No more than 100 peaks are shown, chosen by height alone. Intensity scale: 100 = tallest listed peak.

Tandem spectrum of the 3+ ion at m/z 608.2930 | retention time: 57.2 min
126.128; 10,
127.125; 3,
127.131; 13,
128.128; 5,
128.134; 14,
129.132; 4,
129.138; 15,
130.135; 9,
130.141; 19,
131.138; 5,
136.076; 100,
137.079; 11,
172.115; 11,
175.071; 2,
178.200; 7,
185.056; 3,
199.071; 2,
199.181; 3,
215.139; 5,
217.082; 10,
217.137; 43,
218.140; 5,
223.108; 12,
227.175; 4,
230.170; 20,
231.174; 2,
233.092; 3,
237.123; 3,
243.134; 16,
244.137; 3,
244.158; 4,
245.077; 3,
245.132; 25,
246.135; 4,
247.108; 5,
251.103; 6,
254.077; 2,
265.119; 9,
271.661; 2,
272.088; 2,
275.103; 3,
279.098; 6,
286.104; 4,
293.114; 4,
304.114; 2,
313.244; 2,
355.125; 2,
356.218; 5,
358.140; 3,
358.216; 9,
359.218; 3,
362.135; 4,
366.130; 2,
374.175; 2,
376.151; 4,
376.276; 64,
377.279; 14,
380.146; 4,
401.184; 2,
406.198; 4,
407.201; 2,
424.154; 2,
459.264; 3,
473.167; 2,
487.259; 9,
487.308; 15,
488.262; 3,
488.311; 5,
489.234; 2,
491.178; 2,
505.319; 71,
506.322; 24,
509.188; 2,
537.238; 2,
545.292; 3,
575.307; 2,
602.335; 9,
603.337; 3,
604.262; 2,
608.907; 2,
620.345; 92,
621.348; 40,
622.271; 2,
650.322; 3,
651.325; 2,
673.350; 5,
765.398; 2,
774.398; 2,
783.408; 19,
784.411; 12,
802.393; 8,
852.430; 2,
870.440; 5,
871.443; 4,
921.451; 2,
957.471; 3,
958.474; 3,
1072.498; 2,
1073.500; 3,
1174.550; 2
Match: MLLEYTDSSYDEK[TMT6plex] (almost certain, 99%)
Calculated mass: 1821.8545 Da
Matched intensity: 91%
Bond coverage: 11 of 12
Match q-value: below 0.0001
Protein match: Glutathione S-transferase Mu 1 (Gstm1, P10649)
Residues: 19-31
Observed mass: 1821.857 Da
Fragment assignments: 376.276 is y1 | 505.319 is y2 | 620.345 is y3 | 783.408 is y4 | 870.440 is y5 | 957.471 is y6 | 1072.498 is y7 | 245.132 is b2 | 358.216 is b3 | 487.259 is b4 | 650.322 is b5 | 487.308 is y2-H2O | 244.158 is y2-H2O²⁺ | 602.335 is y3-H2O | 765.398 is y4-H2O | 852.430 is y5-H2O | 217.137 is a2 | 459.264 is a4 | 175.071 is int. SS | 199.071 is int. TD-H2O | 199.181 is int. LL-CO | 215.139 is int. LE-CO | 217.082 is int. TD | 223.108 is int. SY-CO | 227.175 is int. LL | 233.092 is int. SY-H2O | 237.123 is int. YT-CO | 243.134 is int. LE | 245.077 is int. DE | 247.108 is int. YT-H2O | 251.103 is int. SY | 265.119 is int. YT | 275.103 is int. EY-H2O | 279.098 is int. YD | 286.104 is int. TDS-H2O | 293.114 is int. EY | 304.114 is int. TDS | 356.218 is int. LLE | 362.135 is int. YTD-H2O | 366.130 is int. SYD | 380.146 is int. YTD | 406.198 is int. LEY | 509.188 is int. EYTD | 136.076 is Y immonium | 230.170 is intact tag | 126.128 is tag reporter | 127.125 is tag reporter | 127.131 is tag reporter | 128.128 is tag reporter | 128.134 is tag reporter | 129.132 is tag reporter | 129.138 is tag reporter | 130.135 is tag reporter | 130.141 is tag reporter | 131.138 is tag reporter | 137.079 is Y immonium iso1 | 218.140 is a2 iso1 | 231.174 is intact tag iso1 | 244.137 is int. LE iso1 | 246.135 is b2 iso1 | 359.218 is b3 iso1 | 377.279 is y1 iso1 | 407.201 is int. LEY iso1 | 488.262 is b4 iso1 | 488.311 is y2-H2O iso1 | 506.322 is y2 iso1 | 603.337 is y3-H2O iso1 | 621.348 is y3 iso1 | 651.325 is b5 iso1 | 784.411 is y4 iso1 | 871.443 is y5 iso1 | 958.474 is y6 iso1 | 1073.500 is y7 iso1

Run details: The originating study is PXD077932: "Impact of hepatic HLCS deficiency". Organism(s): Mus musculus. Experimental condition: run type: fraction series; material: liver; genotype: Hlcs floxed; time: 24 h fasted; tmt mix: eGFP-injected control and iCre-injected Hlcs liver knockout; fraction: 23. Protease for the digest: trypsin. Fragment spectra were generated by HCD and measured on Orbitrap Fusion Lumos.